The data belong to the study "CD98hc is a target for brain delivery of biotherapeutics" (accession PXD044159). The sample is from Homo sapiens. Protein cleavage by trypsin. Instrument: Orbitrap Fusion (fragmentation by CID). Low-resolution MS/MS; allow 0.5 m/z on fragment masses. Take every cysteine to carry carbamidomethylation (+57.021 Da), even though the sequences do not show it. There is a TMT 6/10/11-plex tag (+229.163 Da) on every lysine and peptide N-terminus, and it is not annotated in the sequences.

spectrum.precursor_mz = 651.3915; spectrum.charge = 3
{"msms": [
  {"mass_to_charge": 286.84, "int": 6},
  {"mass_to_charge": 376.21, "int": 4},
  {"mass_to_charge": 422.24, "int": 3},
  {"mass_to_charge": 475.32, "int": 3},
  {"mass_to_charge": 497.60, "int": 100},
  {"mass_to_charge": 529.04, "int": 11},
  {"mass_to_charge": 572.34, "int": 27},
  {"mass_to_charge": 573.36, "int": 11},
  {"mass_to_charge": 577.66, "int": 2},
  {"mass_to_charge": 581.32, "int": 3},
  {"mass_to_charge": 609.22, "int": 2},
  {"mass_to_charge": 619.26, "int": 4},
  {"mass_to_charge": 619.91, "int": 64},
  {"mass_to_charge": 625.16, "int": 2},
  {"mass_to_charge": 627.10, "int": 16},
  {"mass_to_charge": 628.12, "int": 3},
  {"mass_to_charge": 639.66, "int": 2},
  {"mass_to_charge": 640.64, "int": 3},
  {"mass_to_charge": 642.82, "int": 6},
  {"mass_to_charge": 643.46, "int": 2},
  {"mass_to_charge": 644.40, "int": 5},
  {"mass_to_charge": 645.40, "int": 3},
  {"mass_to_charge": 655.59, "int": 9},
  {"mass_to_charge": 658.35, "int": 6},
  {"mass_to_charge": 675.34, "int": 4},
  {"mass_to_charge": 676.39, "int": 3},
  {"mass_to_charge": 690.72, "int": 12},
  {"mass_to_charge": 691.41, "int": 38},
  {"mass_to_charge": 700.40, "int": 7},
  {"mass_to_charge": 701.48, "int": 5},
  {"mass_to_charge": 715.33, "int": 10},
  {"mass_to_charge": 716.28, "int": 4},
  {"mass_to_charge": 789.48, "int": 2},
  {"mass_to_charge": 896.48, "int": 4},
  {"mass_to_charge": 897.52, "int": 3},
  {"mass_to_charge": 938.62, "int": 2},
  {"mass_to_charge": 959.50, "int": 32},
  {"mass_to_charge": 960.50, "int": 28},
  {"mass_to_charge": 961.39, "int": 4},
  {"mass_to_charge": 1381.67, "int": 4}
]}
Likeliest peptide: AELTAPFPPVGAPVK
ID confidence: firm
PTMs: only the fixed ones
Chemical formula: C87[13C]8H152N18[15N]2O23
Theoretical neutral mass: 1951.1548 Da
Error: -1.1 ppm
Share of listed intensity explained: 58%
Bonds covered: 9 of 14
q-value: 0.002
From protein: Collagen alpha-1(VIII) chain (COL8A1, P27658)
Location: 620-634
Cleavage: one end was not made by the enzyme
Annotation:
286.84,y3^2+
376.21,y1
475.32,y2
497.60,y8^2+
529.04,b8^2+
572.34,y3
573.36,y3 M+1
619.26,y10^2+
627.10,b10^2+
643.46,y4
644.40,b4
655.59,b11^2+
690.72,b12^2+
700.40,y5
715.33,b5
716.28,b5 M+1
896.48,y7
959.50,b7